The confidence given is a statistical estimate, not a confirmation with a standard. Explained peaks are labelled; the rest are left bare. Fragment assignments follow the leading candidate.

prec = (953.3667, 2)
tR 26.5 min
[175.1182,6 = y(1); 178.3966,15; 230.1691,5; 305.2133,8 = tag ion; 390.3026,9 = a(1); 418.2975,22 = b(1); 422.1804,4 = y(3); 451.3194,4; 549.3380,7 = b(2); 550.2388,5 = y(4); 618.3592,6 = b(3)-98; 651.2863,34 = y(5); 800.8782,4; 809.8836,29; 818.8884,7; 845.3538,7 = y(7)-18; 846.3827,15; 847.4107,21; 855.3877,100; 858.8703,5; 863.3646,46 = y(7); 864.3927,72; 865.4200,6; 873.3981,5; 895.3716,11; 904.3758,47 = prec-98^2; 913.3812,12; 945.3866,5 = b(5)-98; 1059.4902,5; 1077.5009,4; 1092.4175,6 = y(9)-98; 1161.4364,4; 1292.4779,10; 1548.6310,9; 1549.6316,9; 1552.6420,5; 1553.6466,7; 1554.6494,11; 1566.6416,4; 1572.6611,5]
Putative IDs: {"(tmtpro)-IMS(ph)C(cam)S(ph)PDTQC(cam)SR": 0.99}
Mods: a TMTpro tag on the N-terminus, phosphorylation on S3, carbamidomethylation on C4, phosphorylation on S5 and carbamidomethylation on C10
Calculated monoisotopic mass: 1904.7194 Da
Mass error: -0.3 ppm
Intensity explained: 36%
Bond coverage: 7 of 11
Protein match: (E3-independent) E2 ubiquitin-conjugating enzyme (UBE2O, Q9C0C9)
Stretches of unproven order: S3-S5, P6-D7, C10-S11

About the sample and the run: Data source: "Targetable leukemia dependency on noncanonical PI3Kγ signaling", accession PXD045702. The sample was prepared from Homo sapiens. Recorded for this sample: extract: phosphopeptide enrichment (Fe-NTA). The protein sample was treated with trypsin for digestion. Spectra were recorded on Orbitrap Fusion Lumos using HCD fragmentation.